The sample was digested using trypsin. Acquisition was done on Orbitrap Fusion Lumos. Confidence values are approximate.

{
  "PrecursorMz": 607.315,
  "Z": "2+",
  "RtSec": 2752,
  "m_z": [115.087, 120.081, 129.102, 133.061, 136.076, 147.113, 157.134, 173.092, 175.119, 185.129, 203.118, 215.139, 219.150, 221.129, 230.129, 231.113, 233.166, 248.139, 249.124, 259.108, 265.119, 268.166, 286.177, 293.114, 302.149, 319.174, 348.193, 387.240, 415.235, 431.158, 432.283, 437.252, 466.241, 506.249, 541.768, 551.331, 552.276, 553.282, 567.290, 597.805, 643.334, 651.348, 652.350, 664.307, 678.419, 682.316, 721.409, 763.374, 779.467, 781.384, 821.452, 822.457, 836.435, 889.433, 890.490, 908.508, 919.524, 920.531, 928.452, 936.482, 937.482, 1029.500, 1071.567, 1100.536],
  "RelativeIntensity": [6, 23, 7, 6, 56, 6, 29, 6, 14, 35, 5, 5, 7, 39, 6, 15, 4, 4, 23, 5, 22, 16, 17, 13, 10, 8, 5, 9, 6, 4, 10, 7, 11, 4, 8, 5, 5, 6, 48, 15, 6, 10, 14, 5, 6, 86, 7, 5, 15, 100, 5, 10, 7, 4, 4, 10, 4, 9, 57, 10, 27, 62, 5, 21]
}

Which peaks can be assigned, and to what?
  175.119 y1
  319.174 y3
  466.241 y4
  567.290 y5
  682.316 y6
  781.384 y7
  928.452 y8
  1029.500 y9
  1100.536 y10
  185.129 b2
  286.177 b3
  302.149 y3-NH3
  664.307 y6-H2O
  763.374 y7-H2O
  506.249 y9-H2O 2+
  541.768 y10-H2O 2+
  268.166 b3-H2O
  415.235 b4-H2O
  157.134 a2
  173.092 internal AT
  221.129 internal TF-CO
  231.113 internal TF-H2O
  249.124 internal TF
  348.193 internal TFV
  120.081 immonium F

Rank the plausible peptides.
LATFVDTFGSR
ID confidence: very strong, 99%

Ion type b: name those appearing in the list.
b2 and b3.

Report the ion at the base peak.
Peak at m/z 781.384, assigned y7: the last 7 residues (VDTFGSR), charge 1+.